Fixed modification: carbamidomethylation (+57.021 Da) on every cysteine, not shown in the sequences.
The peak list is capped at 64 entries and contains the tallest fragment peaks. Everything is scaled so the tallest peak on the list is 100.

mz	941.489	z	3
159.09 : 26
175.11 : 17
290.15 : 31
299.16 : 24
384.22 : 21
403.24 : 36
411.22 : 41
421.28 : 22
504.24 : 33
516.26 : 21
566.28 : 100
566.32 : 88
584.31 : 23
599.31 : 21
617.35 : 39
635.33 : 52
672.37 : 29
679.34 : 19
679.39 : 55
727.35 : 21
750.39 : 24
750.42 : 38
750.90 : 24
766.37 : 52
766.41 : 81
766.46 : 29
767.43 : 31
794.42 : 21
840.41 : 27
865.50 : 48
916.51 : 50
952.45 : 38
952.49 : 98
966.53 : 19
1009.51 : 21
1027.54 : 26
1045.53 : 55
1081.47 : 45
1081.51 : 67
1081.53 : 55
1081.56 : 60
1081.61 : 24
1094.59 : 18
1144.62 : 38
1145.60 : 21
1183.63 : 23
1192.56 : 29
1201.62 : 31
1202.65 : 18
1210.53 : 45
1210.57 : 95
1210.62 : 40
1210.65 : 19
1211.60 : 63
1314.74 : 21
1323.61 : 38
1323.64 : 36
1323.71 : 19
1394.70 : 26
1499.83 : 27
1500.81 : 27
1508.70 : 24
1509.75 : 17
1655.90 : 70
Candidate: LGLSYTPLAEVGLNALEEWSIYIDR
How sure: 99%
Modified residues: none | Formula: C130H200N30O40 | Intensity explained: 40% | Taxon: Homo sapiens
Ions assigned:
imm. W 159.09
y2 290.15
y3 403.24
int PLAE 411.22
y4 566.28
b6 635.33
y5 679.39
y6 766.41
b9 916.51
y7 952.49
b10-18 1027.54
y8 1081.53
y19^2 1094.59
b11 1144.62
b12-18 1183.63
y9-18 1192.56
y9 1210.57
b13 1314.74
y10 1323.64
y11 1394.70
b15 1499.83

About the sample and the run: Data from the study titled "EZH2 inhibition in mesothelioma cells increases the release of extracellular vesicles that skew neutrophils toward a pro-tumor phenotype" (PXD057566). Taxonomy: Homo sapiens. The sample: strain: MSTO-211H; health: malignant pleural mesothelioma; material: spheroid cell lysate; treatment: EPZ-6438 (tazemetostat); dose: 10 µM; time: 72 h; setting: multicellular spheroids; method: micro-LC C18, TripleTOF 5600+, positive mode. Proteins were digested with trypsin.